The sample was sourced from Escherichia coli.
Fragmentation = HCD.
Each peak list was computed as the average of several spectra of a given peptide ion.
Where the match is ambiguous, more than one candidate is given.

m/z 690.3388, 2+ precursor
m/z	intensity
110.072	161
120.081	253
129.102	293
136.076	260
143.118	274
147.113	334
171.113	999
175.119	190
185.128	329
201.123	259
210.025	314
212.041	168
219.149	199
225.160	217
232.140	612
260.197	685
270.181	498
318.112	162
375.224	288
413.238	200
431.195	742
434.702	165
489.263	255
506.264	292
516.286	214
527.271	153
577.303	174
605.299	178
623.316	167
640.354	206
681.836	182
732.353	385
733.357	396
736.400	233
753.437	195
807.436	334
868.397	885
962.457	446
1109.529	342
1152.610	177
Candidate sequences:
1. GTYNHALYLDGR (prob. 90%)
Chemical formula: C61H90N18O19 | Intensity explained: 17%
Peak annotations: immonium H 110.072, immonium Y 136.076, y1 175.119, y2 232.140, y5-H2O 605.299, y5 623.316, y6 736.400, y7 807.436